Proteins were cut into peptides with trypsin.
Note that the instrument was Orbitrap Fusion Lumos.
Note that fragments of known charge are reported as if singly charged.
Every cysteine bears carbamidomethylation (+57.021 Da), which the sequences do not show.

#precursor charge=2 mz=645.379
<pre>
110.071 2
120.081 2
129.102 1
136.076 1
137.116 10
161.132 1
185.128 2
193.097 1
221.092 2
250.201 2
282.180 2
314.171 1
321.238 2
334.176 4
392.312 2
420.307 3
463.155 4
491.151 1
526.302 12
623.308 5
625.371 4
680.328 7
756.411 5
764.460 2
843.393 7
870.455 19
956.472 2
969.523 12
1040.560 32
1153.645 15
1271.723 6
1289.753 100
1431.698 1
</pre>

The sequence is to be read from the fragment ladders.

A neutral mass of 1288.743 Da follows from the precursor at m/z 645.379 with charge 2+.

y series | from C-terminus | start H2O + H+ (19.018):
y1 185.128: +166.110 = R(+10.01)
y2 282.180: +97.052 = P
y4 526.302: +244.122 = possibly F + P, or L/I + M
y5 625.371: +99.069 = V
y6 756.411: +131.040 = M
y7 870.455: +114.044 = N
y8 969.523: +99.068 = V
y9 1040.560: +71.037 = A
y10 1153.645: +113.085 = L/I
Going from the last y ion to the whole peptide (MH+): 136.11 = K(+8.01)

b ions read from the N-terminal end; the starting point is a proton (1.007):
b? 250.201: +249.194 = an open gap
b? 321.238: +71.037 = A
b? 420.307: +99.069 = V
b? 764.460: +344.153 = an open gap

So far the sequence reads K[+8.0142]LAVNMV(244.122 Da)PR[+10.0083], with masses in place of the unread parts. Mass does not tell L from I, so L stands for either.

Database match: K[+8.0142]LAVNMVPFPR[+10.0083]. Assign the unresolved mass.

244.122 Da is PF, whose residues add up to 244.121.
The peptide's calculated mass is 1288.744 Da.

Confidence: very strong
Peak annotations: 120.081 immonium F; 185.128 y1; 250.201 b2; 282.180 y2; 321.238 b3; 392.312 a4; 420.307 b4; 526.302 y4; 625.371 y5; 756.411 y6; 764.460 b7; 870.455 y7; 969.523 y8; 1040.560 y9; 1153.645 y10; 1289.753 precursor